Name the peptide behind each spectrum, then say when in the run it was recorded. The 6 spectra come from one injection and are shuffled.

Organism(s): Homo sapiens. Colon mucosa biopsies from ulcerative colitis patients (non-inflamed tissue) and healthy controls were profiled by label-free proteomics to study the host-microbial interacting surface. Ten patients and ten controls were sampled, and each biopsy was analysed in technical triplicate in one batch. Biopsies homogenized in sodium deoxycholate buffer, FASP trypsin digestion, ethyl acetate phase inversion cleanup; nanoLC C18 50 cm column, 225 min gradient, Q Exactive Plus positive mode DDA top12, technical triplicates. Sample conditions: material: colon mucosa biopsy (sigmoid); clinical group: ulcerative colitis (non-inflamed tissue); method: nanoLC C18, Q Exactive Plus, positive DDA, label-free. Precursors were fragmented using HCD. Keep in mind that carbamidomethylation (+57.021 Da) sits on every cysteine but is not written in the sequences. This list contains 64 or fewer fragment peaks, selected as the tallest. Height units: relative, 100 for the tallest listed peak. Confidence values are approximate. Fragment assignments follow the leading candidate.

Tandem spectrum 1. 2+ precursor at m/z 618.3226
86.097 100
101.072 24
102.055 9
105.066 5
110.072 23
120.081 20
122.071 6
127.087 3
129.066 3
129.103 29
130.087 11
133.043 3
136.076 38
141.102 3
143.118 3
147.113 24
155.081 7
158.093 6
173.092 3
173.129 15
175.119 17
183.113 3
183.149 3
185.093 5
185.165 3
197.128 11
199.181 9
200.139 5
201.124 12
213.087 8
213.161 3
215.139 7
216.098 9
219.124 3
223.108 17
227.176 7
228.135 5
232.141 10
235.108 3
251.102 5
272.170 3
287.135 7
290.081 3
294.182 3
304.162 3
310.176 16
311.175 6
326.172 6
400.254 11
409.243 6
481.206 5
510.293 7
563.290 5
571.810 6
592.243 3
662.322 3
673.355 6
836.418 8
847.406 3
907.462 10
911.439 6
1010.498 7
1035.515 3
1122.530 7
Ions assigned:
86.10,Imm-L/I
136.08,Imm-Y
129.10,y1-H2O
147.11,y1
101.07,Imm-Q
310.18,y2
173.13,a2
201.12,b2
130.09,y1-NH3
907.46,y7
216.10,internal-SQ
836.42,y6
510.29,y4
287.14,internal-SQA
409.24,y3
311.18,b3-H2O
673.36,y5
183.11,b2-H2O
1035.52,y8
235.11,internal-AY
Possible identities:
1. ISQAYYTVYK, very high
Recorded at 69.6 min

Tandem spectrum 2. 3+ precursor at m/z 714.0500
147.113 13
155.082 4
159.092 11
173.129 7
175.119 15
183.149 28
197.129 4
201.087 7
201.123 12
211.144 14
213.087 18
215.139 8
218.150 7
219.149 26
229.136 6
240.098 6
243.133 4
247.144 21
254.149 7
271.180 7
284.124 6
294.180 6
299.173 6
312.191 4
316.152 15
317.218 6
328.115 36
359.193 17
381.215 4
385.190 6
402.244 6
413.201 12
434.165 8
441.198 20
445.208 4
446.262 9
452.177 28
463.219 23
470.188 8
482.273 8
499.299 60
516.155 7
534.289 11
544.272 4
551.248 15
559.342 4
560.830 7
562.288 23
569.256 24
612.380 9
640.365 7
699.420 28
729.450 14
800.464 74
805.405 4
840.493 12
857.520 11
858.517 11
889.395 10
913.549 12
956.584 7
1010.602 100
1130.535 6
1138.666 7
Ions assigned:
1010.60,y10
800.46,y8
499.30,y5
328.12,internal-PDD
699.42,y7
183.15,internal-PI-CO
219.15,a2
569.26,internal-PDDIQ
562.29,b5
463.22,b4
247.14,b2
441.20,internal-PDDI
213.09,internal-PD
175.12,y1
316.15,internal-VTD
211.14,internal-PI
201.12,internal-VT
413.20,internal-TDVP
913.55,y9
534.29,a5
889.40,b8
612.38,y6
482.27,y5-NH3
215.14,internal-IT
254.15,internal-PGV
560.83,y11-H2O²⁺
1138.67,y11
173.13,internal-VT-CO
229.14,b2-H2O
294.18,internal-PIT-H2O
402.24,y4
1130.54,b10
155.08,internal-PG
312.19,internal-PIT
544.27,b5-H2O
445.21,b4-H2O
197.13,internal-VP
Possible identities:
1. FVTDVPDDIQPITSLPGVAR, very high
Recorded at 190.1 min

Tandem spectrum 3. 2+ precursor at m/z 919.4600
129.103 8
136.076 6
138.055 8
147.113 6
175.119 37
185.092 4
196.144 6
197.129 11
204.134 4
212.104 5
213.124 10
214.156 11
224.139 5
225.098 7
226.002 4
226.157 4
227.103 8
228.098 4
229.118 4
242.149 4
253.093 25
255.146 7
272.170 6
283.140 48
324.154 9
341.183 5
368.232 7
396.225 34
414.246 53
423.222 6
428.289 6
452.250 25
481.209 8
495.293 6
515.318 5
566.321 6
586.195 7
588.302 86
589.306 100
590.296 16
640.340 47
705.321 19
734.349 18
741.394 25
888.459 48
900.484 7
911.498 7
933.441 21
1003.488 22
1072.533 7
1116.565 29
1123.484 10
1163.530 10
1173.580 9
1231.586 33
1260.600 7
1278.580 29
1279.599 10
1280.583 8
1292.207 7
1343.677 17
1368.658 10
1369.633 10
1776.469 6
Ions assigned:
589.31,b5-H2O
414.25,y4
888.46,y8
640.34,y6
175.12,y1
1231.59,y11
1278.58,b11-NH3
1116.57,y10
452.25,b4-H2O
253.09,internal-DH
741.39,y7
1003.49,y9
933.44,b8-NH3
705.32,b6-NH3
590.30,b5-NH3
214.16,a2
1368.66,y12
324.15,internal-PEP
227.10,internal-PE
225.10,internal-DH-CO
224.14,b2-H2O
242.15,b2
229.12,internal-LD
Possible identities:
1. QLLDHDLDFTPEPAAR, very high
Recorded at 122.7 min

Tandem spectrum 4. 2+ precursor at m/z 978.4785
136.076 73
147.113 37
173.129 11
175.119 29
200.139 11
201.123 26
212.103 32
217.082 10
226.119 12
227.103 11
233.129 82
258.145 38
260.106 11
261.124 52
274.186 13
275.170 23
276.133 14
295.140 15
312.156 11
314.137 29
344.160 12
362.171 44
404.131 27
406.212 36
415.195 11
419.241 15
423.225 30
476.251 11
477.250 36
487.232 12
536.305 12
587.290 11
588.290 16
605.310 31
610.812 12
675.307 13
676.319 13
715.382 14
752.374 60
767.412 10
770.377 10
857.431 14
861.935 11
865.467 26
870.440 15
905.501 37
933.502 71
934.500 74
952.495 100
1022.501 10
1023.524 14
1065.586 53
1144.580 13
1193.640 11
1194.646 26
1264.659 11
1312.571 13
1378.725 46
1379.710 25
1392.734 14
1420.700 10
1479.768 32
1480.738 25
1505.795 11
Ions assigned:
952.50,y8
233.13,internal-PY-CO
934.50,y8-H2O
136.08,Imm-Y
752.37,y6
1065.59,y9
261.12,internal-PY
1378.73,y12
362.17,internal-PYT
258.15,y2-NH3
147.11,y1
406.21,y3
477.25,y4
1479.77,y13
605.31,y5
314.14,b3
865.47,y7
201.12,internal-IS
275.17,y2
588.29,y5-NH3
870.44,y15²⁺
276.13,internal-FQ
344.16,internal-PYT-H2O
260.11,internal-MQ
173.13,internal-IS-CO
476.25,internal-SLFQ
1193.64,y10
861.94,y15-NH3²⁺
415.20,internal-TGQQ
217.08,b2
Possible identities:
1. TDPYTGQQISLFQAMQK, very high
Recorded at 159.4 min

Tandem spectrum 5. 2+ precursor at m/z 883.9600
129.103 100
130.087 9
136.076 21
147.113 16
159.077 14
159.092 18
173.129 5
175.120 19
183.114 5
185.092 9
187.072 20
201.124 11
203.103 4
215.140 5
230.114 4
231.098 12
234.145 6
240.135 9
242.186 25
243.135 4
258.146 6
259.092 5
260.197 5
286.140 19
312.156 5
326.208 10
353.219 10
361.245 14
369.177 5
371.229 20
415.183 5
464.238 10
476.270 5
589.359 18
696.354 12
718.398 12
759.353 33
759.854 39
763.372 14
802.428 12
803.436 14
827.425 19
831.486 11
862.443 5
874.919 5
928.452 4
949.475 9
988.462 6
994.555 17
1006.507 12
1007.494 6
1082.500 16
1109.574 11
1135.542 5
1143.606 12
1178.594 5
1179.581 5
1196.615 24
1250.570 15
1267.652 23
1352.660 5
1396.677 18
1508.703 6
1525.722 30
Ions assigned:
129.10,y1-H2O
1525.72,y13
242.19,b2
1196.62,y10
1267.65,y11
136.08,Imm-Y
371.23,b3
827.43,y14²⁺
1396.68,y12
589.36,y5
994.56,y8
147.11,y1
361.25,y3
763.37,y13²⁺
718.40,y6
831.49,y7
1109.57,y9
353.22,b3-H2O
130.09,y1-NH3
1508.70,y13-NH3
260.20,y2
476.27,y4
1178.59,y10-H2O
1179.58,y10-NH3
Possible identities:
1. LKEEASDYLELDTIK, very high
Recorded at 116.0 min

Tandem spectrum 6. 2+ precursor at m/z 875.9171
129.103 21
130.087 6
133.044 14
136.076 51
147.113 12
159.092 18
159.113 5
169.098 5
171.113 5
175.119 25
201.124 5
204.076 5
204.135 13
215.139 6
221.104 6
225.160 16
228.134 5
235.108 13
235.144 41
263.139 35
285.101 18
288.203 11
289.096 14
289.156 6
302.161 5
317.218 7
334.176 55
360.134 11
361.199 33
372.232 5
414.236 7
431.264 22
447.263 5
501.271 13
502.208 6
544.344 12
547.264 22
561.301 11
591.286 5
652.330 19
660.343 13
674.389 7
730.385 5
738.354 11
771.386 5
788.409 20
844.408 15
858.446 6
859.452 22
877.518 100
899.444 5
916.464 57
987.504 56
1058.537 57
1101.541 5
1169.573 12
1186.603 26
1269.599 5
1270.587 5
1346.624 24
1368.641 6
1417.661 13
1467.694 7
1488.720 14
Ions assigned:
1058.54,y10
916.46,y8
987.50,y9
334.18,b3
136.08,Imm-Y
235.14,a2
263.14,b2
361.20,y2
1186.60,y11
175.12,y1
1346.62,y12
547.26,y4
859.45,y7
788.41,y6
159.09,Imm-W
1488.72,y14
133.04,Imm-C(cam)
289.10,internal-CQ
660.34,y5
1417.66,y13
1169.57,y11-NH3
360.13,internal-ACQ
171.11,internal-VA
771.39,y6-NH3
899.44,y8-NH3
Possible identities:
1. YVAACQAAGAQLGEWR, very high
Recorded at 105.7 min